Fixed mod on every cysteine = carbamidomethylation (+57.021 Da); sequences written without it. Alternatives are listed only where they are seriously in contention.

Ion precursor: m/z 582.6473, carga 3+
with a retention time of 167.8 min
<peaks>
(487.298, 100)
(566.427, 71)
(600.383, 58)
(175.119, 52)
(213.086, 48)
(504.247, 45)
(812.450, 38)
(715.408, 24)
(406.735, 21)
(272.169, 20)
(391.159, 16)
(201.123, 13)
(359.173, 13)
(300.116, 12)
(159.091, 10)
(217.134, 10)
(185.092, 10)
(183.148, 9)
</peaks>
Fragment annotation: y1 175.119, y5 487.298, y6 600.383, y7 715.408, y8++ 406.735, b3 391.159, b4 504.247, SP internal 185.092, PD internal 213.086, NLM internal 359.173
Possible sequences:
#1 FENLMIVSPDIGGVVR (highly likely, 90%)
Calculated monoisotopic mass: 1744.9182 Da
Precursor mass error: +1.1 ppm
Matched intensity: 68%
Backbone bonds with an ion: 7 of 15
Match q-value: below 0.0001
Protein: Ribose-phosphate pyrophosphokinase (prs, Q9HVC5)
Precursor neutral mass: 1744.920 Da

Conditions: The sample was taken from Pseudomonas aeruginosa PAO1. Sample conditions: material: cells; medium: M9 minimal medium; time: 16 h (mid-log phase). For digestion, trypsin was used. Run on Q Exactive.